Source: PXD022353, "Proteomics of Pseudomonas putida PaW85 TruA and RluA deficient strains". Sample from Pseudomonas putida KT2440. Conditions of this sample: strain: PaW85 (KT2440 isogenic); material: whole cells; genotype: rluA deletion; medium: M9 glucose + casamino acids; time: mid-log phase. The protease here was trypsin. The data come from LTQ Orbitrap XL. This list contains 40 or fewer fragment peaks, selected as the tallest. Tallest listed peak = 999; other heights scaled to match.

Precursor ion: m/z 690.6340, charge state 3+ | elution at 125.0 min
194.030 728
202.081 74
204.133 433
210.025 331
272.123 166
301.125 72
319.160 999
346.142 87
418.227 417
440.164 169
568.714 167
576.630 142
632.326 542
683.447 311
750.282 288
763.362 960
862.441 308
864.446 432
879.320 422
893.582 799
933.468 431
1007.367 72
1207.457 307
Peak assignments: 204.133 [y2 +GK], 301.125 [b2 +YH], 750.282 [b6], 879.320 [b7 +E], 440.164 [b7^2], 1007.367 [b8 +Q], 568.714 [b9^2 +E]
Candidate peptides: {"YHGYDNEQEGVM(+15.99)DVVNGK": "fairly high, 90%"}
Chemical formula: C87H128N24O33S; Calculated monoisotopic mass: 2068.8796 Da; Explained intensity: 19%